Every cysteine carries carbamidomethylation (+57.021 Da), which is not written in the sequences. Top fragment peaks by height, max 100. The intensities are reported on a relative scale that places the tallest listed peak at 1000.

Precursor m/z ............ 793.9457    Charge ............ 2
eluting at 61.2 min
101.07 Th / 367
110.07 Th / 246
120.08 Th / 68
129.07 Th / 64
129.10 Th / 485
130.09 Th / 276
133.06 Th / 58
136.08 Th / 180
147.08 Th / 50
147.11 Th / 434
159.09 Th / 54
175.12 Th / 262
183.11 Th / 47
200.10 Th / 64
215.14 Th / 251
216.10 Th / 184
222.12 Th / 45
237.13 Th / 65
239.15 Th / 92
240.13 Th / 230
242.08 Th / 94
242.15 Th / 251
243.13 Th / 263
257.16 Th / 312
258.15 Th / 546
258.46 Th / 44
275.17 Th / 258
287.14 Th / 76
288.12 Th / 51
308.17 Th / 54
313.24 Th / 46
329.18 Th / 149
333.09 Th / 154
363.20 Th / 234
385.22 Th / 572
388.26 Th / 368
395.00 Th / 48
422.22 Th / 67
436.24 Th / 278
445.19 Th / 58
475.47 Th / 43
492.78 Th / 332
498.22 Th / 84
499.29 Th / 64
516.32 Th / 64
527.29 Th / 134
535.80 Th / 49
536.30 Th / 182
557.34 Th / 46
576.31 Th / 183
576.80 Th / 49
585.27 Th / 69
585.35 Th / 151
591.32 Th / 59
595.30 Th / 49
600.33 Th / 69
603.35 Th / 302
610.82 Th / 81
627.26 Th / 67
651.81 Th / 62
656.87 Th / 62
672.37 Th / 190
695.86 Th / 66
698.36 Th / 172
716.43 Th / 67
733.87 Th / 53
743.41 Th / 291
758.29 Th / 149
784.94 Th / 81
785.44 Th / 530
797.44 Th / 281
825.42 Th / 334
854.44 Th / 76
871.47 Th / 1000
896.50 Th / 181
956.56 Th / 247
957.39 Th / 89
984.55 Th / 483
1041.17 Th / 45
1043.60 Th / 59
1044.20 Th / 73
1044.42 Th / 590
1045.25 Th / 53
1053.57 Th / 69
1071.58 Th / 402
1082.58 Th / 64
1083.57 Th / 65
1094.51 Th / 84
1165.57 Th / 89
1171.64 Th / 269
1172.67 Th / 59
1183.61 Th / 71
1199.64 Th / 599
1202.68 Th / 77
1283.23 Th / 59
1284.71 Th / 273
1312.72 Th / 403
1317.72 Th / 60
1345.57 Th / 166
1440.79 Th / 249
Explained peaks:
ion	m/z
y1	147.11
y2	275.17
y3	388.26
y4	516.32
y5	603.35
y6	716.43
y11	1202.68
b3	385.22
b6	672.37
b7	743.41
b8	871.47
b8 2+	436.24
b9	984.55
b9 2+	492.78
b10	1071.58
b10 2+	536.30
b11	1199.64
b11 2+	600.33
b12	1312.72
b12 2+	656.87
b13	1440.79
y1-H2O	129.10
y1-NH3	130.09
y2-H2O	257.16
y2-NH3	258.15
y4-NH3	499.29
b7-H2O 2+	363.20
b8-NH3	854.44
b10-H2O	1053.57
b10-H2O 2+	527.29
b11-H2O 2+	591.32
a9	956.56
a11	1171.64
prec-H2O 2+	784.94
prec-NH3 2+	785.44
int AQ	200.10
int SQ	216.10
int QL	242.15
int SAQ	287.14
int QLS	329.18
Imm-Q	101.07
Assignment: RIDSLSAQLSQLQK (very high)
Precursor mass error: -1.2 ppm
Explained intensity: 63%
Bonds covered: 9 of 13
Taxon: Homo sapiens
Measured neutral mass: 1585.877 Da
Termini: one end was not made by the enzyme
Order not shown by the fragments: R1-D3, S4-S6

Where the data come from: Sample origin: Homo sapiens. Recorded for this sample: material: brain tumor tissue; clinical group: meningioma. The protein sample was treated with trypsin for digestion. MS/MS on Q Exactive, fragmentation by HCD.